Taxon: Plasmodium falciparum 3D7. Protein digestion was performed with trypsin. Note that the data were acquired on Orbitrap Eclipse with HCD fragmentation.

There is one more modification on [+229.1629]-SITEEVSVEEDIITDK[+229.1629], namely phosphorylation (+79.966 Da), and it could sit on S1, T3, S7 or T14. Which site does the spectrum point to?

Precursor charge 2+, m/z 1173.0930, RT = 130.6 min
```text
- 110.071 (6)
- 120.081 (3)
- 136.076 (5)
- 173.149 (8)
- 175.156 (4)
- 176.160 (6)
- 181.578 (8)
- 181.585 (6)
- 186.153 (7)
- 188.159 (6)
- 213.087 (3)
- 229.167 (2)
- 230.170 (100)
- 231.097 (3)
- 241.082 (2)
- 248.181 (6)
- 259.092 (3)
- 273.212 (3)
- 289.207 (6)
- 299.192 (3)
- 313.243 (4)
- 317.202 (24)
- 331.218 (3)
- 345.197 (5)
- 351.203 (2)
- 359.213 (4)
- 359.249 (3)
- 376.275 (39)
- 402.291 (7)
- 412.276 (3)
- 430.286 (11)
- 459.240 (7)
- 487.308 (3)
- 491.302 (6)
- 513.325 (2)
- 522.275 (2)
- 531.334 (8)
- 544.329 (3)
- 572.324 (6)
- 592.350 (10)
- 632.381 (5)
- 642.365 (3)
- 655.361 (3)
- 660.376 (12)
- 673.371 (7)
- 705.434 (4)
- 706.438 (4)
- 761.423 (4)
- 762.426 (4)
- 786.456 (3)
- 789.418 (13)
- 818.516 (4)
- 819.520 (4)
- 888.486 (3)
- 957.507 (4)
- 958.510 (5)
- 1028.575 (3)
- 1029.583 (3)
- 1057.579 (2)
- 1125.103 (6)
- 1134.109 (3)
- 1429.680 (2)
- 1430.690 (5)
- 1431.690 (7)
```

The site is S7, that is, [+229.1629]-SITEEVS[+79.9663]VEEDIITDK[+229.1629]. Ion evidence (b3 at 531.334, b4 at 660.376 and b5 at 789.418) fits S7, not T3. The assignment to S7 agrees with b1 at 317.202, b4 at 660.376 and b5 at 789.418, while the assignment to S1 does not. For y3 at 592.350, y4 at 705.434 and y5 at 818.516, S7 gives a match and placement on T14 gives none.

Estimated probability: 0.99
Fragment annotation: 376.275 y1 | 491.302 y2 | 592.350 y3 | 705.434 y4 | 818.516 y5 | 317.202 b1 | 430.286 b2 | 531.334 b3 | 660.376 b4 | 789.418 b5 | 888.486 b6 | 359.249 y1-NH3 | 412.276 b2-H2O | 513.325 b3-H2O | 642.365 b4-H2O | 957.507 b7-H3PO4 | 1429.680 b11-H3PO4 | 289.207 a1 | 402.291 a2 | 632.381 a4 | 761.423 a5 | 230.170 tag ion | 958.510 b7-H3PO4 isotope